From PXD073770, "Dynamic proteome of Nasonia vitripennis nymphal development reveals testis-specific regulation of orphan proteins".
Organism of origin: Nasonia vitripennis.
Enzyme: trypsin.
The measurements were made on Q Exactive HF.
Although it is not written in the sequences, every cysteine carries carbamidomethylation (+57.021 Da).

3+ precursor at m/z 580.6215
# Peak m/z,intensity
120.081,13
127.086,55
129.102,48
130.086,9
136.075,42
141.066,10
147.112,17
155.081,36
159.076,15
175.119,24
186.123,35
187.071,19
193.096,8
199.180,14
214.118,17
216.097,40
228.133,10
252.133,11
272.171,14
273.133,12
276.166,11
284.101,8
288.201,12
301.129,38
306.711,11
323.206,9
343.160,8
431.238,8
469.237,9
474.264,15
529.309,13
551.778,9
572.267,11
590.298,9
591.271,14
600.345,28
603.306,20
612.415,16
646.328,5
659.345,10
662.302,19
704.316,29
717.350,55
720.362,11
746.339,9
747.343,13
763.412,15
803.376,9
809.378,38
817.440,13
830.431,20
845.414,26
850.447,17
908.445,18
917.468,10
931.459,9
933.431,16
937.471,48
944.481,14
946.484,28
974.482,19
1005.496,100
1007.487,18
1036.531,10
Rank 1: YHFGQAVSSYAEKPR - very high
Formula: C79H114N22O23
Precursor error: -0.0 ppm
Intensity explained: 26%
Bonds covered: 9 of 14
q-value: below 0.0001
Residues whose order the peaks leave open: Y1-H2, F3-A6, E12-K13
Marked peaks:
- 120.081: Imm-F
- 136.075: Imm-Y
- 175.119: y(1)
- 272.171: y(2)
- 273.133: a(2)
- 301.129: b(2)
- 469.237: y(8)(2+)
- 529.309: y(4)
- 600.345: y(5)
- 704.316: b(6)
- 720.362: y(13)(2+)
- 763.412: y(6)
- 803.376: b(7)
- 850.447: y(7)
- 937.471: y(8)
- 1036.531: y(9)
Probably mixed in: ADGSLNEDALR, charge 2, m/z 580.78; its peaks: b(2) 187.071, y(2) 288.201, y(4) 474.264, y(5) 603.306, y(6) 717.350, y(7) 830.431, y(8) 917.468, y(9) 974.482